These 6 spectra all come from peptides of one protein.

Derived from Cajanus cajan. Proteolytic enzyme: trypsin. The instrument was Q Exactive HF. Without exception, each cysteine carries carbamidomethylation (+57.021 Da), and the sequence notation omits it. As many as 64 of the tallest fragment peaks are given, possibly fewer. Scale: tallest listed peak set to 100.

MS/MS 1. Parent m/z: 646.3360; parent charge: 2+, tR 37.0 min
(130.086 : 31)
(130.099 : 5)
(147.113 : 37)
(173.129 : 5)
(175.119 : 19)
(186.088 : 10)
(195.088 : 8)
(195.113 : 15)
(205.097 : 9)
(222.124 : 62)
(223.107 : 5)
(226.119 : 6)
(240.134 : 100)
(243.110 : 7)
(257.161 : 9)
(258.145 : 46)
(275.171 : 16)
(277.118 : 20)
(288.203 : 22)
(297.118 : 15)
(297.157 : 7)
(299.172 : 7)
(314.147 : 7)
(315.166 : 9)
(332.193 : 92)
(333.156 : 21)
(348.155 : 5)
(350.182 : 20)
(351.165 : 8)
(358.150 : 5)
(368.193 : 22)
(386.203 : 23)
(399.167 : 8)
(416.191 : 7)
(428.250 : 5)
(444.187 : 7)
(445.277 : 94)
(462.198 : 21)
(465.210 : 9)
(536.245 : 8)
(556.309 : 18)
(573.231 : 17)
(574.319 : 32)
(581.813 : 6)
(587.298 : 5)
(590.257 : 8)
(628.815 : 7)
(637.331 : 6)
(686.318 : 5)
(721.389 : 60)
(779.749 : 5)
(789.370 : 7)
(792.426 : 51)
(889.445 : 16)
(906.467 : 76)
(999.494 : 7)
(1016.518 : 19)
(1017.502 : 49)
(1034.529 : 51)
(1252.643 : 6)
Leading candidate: EKQNAFEIGQK (high)
Marked peaks:
- 147.113: y1+
- 275.171: y2+
- 332.193: y3+
- 445.277: y4+
- 574.319: y5+
- 721.389: y6+
- 792.426: y7+
- 906.467: y8+
- 1034.529: y9+
- 581.813: y10++
- 258.145: b2+
- 386.203: b3+
- 1017.502: b9+
- 130.086: y1-NH3+
- 257.161: y2-H2O+
- 315.166: y3-NH3+
- 428.250: y4-NH3+
- 556.309: y5-H2O+
- 889.445: y8-NH3+
- 1016.518: y9-H2O+
- 240.134: b2-H2O+
- 368.193: b3-H2O+
- 351.165: b6-NH3++
- 999.494: b9-H2O+
- 637.331: precursor-H2O++
- 186.088: int NA
- 243.110: int QN
- 277.118: int FE
- 299.172: int IGQ
- 314.147: int QNA
- 333.156: int NAF
- 348.155: int AFE
- 462.198: int NAFE

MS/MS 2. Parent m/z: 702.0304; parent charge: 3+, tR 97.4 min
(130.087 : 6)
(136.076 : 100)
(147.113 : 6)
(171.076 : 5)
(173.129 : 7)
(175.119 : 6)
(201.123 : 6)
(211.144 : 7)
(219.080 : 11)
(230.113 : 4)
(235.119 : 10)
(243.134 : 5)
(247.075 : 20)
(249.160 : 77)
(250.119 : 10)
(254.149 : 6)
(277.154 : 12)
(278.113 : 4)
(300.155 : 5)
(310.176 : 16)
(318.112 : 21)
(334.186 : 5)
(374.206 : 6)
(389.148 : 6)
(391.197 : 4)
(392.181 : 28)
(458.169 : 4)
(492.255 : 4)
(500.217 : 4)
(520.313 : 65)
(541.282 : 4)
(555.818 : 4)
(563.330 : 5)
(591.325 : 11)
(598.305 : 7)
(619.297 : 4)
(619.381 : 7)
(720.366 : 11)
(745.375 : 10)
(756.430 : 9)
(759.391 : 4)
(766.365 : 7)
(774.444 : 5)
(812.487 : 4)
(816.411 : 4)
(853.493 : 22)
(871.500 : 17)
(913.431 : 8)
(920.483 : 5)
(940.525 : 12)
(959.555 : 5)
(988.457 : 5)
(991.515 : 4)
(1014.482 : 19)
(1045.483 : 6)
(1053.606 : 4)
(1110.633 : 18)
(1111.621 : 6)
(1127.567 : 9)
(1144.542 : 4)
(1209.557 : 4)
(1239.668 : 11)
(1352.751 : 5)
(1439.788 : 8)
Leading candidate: YIDMAASLEGLSPHVPLYK (high)
Marked peaks:
- 147.113: y1+
- 310.176: y2+
- 520.313: y4+
- 619.381: y5+
- 853.493: y7+
- 940.525: y8+
- 1053.606: y9+
- 1110.633: y10+
- 555.818: y10++
- 1239.668: y11+
- 1352.751: y12+
- 1439.788: y13+
- 277.154: b2+
- 392.181: b3+
- 130.087: y1-NH3+
- 249.160: a2+
- 173.129: int SL-CO
- 201.123: int SL
- 211.144: int PL
- 219.080: int DM-CO
- 230.113: int AAS
- 235.119: int PH
- 243.134: int LE
- 247.075: int DM
- 300.155: int LEG
- 318.112: int DMA
- 334.186: int PHV
- 374.206: int PLY
- 389.148: int DMAA
- 136.076: Y immonium
Probably co-isolated: NYLTFFCLGNR, charge 2, m/z 702.84; its peaks: y1+ 175.119, b2+ 278.113, b3+ 391.197, y5+ 619.297, y6+ 766.365, y7+ 913.431, y8+ 1014.482, y9+ 1127.567

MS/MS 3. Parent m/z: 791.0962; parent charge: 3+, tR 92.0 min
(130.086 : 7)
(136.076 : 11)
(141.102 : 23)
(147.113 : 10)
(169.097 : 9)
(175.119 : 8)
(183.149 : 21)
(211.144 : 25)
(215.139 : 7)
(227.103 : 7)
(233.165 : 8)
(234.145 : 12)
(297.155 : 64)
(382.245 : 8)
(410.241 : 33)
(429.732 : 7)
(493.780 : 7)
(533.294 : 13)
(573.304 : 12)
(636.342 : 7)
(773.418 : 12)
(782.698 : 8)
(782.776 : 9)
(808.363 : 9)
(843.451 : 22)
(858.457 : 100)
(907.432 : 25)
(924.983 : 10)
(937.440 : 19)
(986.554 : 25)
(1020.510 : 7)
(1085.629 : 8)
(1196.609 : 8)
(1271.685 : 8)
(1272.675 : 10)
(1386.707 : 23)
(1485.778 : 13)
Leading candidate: IPAQLYSIVDGEVKPVEGELSK (high)
Marked peaks:
- 147.113: y1+
- 234.145: y2+
- 533.294: y5+
- 858.457: y8+
- 429.732: y8++
- 986.554: y9+
- 493.780: y9++
- 1085.629: y10+
- 1271.685: y12+
- 636.342: y12++
- 1386.707: y13+
- 1485.778: y14+
- 843.451: y16++
- 924.983: y17++
- 211.144: b2+
- 410.241: b4+
- 773.418: b7+
- 130.086: y1-NH3+
- 183.149: a2+
- 382.245: a4+
- 141.102: int PA-CO
- 169.097: int PA
- 297.155: int PAQ
- 573.304: int PAQLY
- 136.076: Y immonium

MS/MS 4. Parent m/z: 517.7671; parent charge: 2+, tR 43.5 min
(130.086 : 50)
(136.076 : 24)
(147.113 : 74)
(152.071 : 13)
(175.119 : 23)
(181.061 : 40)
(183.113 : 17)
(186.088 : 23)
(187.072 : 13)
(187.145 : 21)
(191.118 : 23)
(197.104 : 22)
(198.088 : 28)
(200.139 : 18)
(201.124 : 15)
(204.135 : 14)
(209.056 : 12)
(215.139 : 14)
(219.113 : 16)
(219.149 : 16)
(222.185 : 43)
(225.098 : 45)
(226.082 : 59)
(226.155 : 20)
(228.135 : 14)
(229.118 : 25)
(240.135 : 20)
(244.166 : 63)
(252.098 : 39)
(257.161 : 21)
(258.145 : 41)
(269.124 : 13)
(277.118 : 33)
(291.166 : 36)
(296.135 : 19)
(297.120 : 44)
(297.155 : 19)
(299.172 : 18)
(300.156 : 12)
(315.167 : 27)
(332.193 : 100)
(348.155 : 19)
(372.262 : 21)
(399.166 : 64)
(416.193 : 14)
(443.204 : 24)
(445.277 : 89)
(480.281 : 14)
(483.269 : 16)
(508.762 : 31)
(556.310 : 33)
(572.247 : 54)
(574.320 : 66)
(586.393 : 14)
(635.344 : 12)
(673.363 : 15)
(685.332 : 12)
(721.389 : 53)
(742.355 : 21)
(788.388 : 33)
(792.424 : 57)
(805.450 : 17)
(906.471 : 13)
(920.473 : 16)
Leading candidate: QNAFEIGQK (high)
Marked peaks:
- 147.113: y1+
- 332.193: y3+
- 445.277: y4+
- 574.320: y5+
- 721.389: y6+
- 792.424: y7+
- 906.471: y8+
- 130.086: y1-NH3+
- 257.161: y2-H2O+
- 258.145: y2-NH3+
- 315.167: y3-NH3+
- 556.310: y5-H2O+
- 225.098: b2-H2O+
- 226.082: b2-NH3+
- 296.135: b3-H2O+
- 297.120: b3-NH3+
- 443.204: b4-H2O+
- 572.247: b5-H2O+
- 685.332: b6-H2O+
- 742.355: b7-H2O+
- 508.762: precursor-H2O++
- 186.088: int NA
- 191.118: int AF-CO
- 219.113: int AF
- 277.118: int FE
- 299.172: int IGQ
- 300.156: int EIG
- 348.155: int AFE

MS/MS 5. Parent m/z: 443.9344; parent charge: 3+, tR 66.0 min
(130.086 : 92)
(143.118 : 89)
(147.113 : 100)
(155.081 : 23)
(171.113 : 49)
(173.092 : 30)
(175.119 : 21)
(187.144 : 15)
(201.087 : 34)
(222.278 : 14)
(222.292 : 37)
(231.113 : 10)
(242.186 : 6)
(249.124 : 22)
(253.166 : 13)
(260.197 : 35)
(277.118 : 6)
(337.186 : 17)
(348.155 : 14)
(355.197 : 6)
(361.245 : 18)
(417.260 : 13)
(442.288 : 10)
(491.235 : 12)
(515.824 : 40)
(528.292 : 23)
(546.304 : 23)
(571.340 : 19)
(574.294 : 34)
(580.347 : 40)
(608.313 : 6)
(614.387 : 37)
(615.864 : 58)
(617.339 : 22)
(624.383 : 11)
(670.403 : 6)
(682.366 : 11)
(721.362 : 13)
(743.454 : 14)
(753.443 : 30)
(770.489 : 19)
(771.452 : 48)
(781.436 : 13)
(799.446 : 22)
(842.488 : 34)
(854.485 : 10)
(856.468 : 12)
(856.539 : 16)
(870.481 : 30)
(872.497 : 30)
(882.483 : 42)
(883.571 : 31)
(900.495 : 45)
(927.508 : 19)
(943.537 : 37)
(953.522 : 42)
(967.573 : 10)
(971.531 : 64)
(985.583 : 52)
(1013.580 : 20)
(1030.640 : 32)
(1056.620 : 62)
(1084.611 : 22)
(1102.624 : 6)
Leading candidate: VAEFLRPGVTLK (high)
Marked peaks:
- 147.113: y1+
- 260.197: y2+
- 361.245: y3+
- 614.387: y6+
- 770.489: y7+
- 883.571: y8+
- 442.288: y8++
- 1030.640: y9+
- 515.824: y9++
- 580.347: y10++
- 615.864: y11++
- 171.113: b2+
- 870.481: b8+
- 130.086: y1-NH3+
- 242.186: y2-H2O+
- 571.340: y10-H2O++
- 143.118: a2+
- 842.488: a8+
- 348.155: int AEF
- 355.197: int PGVT
- 417.260: int FLR
- 546.304: int EFLR

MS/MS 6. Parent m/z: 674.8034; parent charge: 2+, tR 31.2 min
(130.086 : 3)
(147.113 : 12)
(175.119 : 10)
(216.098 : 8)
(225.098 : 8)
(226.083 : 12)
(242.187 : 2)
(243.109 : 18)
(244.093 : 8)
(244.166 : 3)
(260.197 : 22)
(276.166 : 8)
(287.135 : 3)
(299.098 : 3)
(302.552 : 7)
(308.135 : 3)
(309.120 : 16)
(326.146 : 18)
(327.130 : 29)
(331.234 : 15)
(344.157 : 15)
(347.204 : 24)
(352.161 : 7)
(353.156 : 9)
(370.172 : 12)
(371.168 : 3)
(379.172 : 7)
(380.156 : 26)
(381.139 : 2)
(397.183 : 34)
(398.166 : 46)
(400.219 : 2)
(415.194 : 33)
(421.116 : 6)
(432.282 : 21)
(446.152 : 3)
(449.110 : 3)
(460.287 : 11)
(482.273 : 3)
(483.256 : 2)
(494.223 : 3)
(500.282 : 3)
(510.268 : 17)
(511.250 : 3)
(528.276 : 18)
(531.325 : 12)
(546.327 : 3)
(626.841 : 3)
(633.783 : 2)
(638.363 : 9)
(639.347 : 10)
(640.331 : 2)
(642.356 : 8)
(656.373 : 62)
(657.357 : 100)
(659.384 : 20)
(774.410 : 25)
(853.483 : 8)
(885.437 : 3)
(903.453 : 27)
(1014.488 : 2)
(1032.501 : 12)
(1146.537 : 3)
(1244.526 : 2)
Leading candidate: DSNEEDQAIATR (high)
Marked peaks:
- 175.119: y1+
- 276.166: y2+
- 347.204: y3+
- 460.287: y4+
- 531.325: y5+
- 659.384: y6+
- 774.410: y7+
- 903.453: y8+
- 1032.501: y9+
- 1146.537: y10+
- 446.152: b4+
- 642.356: y6-NH3+
- 885.437: y8-H2O+
- 1014.488: y9-H2O+
- 299.098: b3-H2O+

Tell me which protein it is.
Villin-2 (KK1_006290, A0A151U2W9).

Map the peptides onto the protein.
IPAQLYSIVDGEVKPVEGELSK (252-273), DSNEEDQAIATR (440-451), VAEFLRPGVTLK (573-584), EKQNAFEIGQK (669-679), QNAFEIGQK (671-679), YIDMAASLEGLSPHVPLYK (680-698).

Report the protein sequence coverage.
Out of 969 residues, 76; that is 8%.